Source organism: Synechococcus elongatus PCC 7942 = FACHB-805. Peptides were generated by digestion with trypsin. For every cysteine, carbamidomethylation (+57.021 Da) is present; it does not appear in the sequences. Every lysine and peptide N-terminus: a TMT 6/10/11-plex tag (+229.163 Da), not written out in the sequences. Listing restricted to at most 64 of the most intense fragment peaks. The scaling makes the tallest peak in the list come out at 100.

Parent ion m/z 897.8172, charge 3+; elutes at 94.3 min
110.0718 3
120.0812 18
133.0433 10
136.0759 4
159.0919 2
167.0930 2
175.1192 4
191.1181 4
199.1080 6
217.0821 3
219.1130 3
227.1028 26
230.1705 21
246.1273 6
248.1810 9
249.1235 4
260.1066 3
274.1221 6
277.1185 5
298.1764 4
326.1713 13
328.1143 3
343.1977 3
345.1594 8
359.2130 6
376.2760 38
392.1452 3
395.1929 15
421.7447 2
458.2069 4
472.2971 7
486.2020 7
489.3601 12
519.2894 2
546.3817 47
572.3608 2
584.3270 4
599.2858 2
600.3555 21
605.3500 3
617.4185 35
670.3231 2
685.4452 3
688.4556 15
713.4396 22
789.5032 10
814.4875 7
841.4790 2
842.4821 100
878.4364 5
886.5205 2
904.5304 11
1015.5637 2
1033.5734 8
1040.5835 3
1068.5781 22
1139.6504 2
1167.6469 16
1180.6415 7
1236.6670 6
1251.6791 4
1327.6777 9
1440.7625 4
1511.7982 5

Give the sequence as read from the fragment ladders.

Charge 3+ and m/z 897.8172 put the neutral mass of the precursor at 2690.430 Da.

y series, read from the C-terminus, starting from water plus a proton (19.018):
y1 376.2760: +357.2582 = K(+229.16)
y2 489.3601: +113.0841 = L/I
y3 546.3817: +57.0216 = G
y4 617.4185: +71.0368 = A
y5 688.4556: +71.0371 = A
y6 789.5032: +101.0476 = T
y7 904.5304: +115.0272 = D
y8 1033.5734: +129.0430 = E
y9 1180.6415: +147.0681 = F
y10 1251.6791: +71.0376 = A
Last y ion to MH+: 1439.76 = an unread stretch

Starting from a proton (1.007), the b series reads from the N-terminus:
b1 359.2130: +358.2057 = E with the terminal +229.16
b2 472.2971: +113.0841 = L/I
b3 600.3555: +128.0584 = Q
b4 713.4396: +113.0841 = L/I
b5 842.4821: +129.0425 = E
b7 1068.5781: +226.0960 = tentatively E + P, order unknown
b8 1167.6469: +99.0688 = V
b9 1327.6777: +160.0308 = C(+57.02)
b10 1440.7625: +113.0848 = L/I
b11 1511.7982: +71.0357 = A

The steps fix ELQLE[gap 226.0960]VCLAFEDTAAGLK, where a mass stands for residues that they leave open. Mass does not tell L from I, so L stands for either.

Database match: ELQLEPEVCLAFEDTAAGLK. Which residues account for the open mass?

226.0960: PE, 226.095 by calculation
Calculated mass 2690.424 Da; observed 2690.430 Da.

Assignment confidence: 0.99
Ion assignments:
y1	376.2760
y2	489.3601
y3	546.3817
y4	617.4185
y5	688.4556
y6	789.5032
y7	904.5304
y8	1033.5734
y9	1180.6415
y10	1251.6791
b1	359.2130
b2	472.2971
b3	600.3555
b4	713.4396
b5	842.4821
b7	1068.5781
b8	1167.6469
b9	1327.6777
b10	1440.7625
b11	1511.7982
y7-H2O	886.5205
y8-H2O	1015.5637
a3	572.3608
a4	685.4452
a5	814.4875
a7	1040.5835
a8	1139.6504
internal-AF-CO	191.1181
internal-EP-CO	199.1080
internal-DT	217.0821
internal-AF	219.1130
internal-EP	227.1028
internal-CL-CO	246.1273
internal-FE-CO	249.1235
internal-VC	260.1066
internal-CL	274.1221
internal-FE	277.1185
internal-PEV	326.1713
internal-CLA	345.1594
internal-FED	392.1452
internal-PEVC	486.2020
internal-PEVCL	599.2858
internal-PEVCLA	670.3231
imm(F)	120.0812
imm(C(cam))	133.0433
cleaved tag	230.1705